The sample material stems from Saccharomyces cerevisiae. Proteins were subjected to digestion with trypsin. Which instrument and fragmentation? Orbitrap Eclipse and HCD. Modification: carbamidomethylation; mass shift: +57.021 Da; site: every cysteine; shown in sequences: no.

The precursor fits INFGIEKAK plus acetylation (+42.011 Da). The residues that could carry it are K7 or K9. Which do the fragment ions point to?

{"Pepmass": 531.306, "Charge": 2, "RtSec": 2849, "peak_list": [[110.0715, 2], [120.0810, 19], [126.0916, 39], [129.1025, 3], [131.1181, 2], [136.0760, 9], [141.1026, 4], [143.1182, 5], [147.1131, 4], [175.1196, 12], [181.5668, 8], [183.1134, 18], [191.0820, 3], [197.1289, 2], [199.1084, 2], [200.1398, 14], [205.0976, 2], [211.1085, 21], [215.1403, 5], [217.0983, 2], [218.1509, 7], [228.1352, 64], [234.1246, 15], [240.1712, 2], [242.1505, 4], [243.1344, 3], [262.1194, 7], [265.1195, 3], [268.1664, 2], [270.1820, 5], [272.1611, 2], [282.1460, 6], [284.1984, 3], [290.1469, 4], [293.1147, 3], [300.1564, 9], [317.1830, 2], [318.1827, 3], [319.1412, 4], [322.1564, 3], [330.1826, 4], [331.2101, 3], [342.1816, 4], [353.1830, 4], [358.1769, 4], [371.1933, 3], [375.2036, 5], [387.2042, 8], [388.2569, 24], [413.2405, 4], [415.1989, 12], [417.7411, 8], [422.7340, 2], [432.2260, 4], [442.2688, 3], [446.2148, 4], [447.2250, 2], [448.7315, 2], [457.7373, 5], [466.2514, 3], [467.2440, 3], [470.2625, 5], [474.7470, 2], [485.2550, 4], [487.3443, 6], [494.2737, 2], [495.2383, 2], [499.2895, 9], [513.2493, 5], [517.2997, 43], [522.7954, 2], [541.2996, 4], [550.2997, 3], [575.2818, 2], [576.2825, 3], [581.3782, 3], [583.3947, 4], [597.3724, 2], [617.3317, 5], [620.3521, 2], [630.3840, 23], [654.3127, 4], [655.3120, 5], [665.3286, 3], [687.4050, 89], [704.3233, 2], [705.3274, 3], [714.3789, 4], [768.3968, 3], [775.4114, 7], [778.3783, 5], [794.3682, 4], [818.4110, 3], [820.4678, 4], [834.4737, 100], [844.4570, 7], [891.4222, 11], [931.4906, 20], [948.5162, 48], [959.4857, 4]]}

Assigned site K7: INFGIEK(ac)AK. The fragment evidence, y1+ at 147.1131, y2+ at 218.1509 and b7+ at 844.4570, agrees with K7 but not with K9.

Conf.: near certain
Fragment annotation: 147.1131: y1+; 218.1509: y2+; 388.2569: y3+; 517.2997: y4+; 630.3840: y5+; 687.4050: y6+; 834.4737: y7+; 417.7411: y7++; 948.5162: y8+; 228.1352: b2+; 375.2036: b3+; 432.2260: b4+; 844.4570: b7+; 422.7340: b7++; 129.1025: y1-H2O+; 499.2895: y4-H2O+; 931.4906: y8-NH3+; 466.2514: y8-NH3++; 211.1085: b2-NH3+; 358.1769: b3-NH3+; 415.1989: b4-NH3+; 200.1398: a2+; 522.7954: precursor-NH3++; 205.0976: FG internal; 215.1403: IE-CO internal; 234.1246: NF-CO internal; 242.1505: K(ac)A internal; 243.1344: IE internal; 262.1194: NF internal; 272.1611: EK(ac)-CO internal; 282.1460: EK(ac)-H2O internal; 300.1564: EK(ac) internal; 318.1827: FGI internal; 319.1412: NFG internal; 353.1830: EK(ac)A-H2O internal; 371.1933: EK(ac)A internal; 413.2405: IEK(ac) internal; 447.2250: FGIE internal; 470.2625: GIEK(ac) internal; 120.0810: Imm-F; 126.0916: Imm-K(ac)-NH3; 143.1182: Imm-K(ac)